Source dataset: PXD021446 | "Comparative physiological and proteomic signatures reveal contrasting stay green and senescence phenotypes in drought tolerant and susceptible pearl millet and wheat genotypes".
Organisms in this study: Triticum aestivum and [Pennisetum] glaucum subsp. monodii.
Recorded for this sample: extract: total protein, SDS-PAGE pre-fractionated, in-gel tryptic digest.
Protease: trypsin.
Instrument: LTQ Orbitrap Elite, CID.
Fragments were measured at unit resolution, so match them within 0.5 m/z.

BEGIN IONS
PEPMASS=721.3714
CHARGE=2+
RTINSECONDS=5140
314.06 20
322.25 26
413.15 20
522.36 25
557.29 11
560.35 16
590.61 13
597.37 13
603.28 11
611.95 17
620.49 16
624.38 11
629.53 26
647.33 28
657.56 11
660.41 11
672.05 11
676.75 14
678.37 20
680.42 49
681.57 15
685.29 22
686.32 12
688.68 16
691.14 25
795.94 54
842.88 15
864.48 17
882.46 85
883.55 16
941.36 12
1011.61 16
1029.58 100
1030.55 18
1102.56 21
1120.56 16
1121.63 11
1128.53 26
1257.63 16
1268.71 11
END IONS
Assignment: AIEVFSDGTTVFR (confidence 99%)
Molecular formula: C65H100N16O21
Intensity explained: 63%
Bond coverage: 8 of 12
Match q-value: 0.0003
Observed mass: 1440.728 Da
Order not shown by the fragments: A1-I2, G8-T9, T10-V11, F12-R13
Peak assignments:
1029.58 y9
882.46 y8
680.42 y6
647.33 b6
1128.53 y10
322.25 y2
629.53 y11^2+
522.36 y4
1102.56 b11-18
413.15 b4
314.06 b3
1030.55 y9 M+1
864.48 y8-18
560.35 b5
620.49 y11-18^2+
1257.63 y11
883.55 y8 M+1
1120.56 b11
681.57 y6 M+1
1121.63 b11 M+1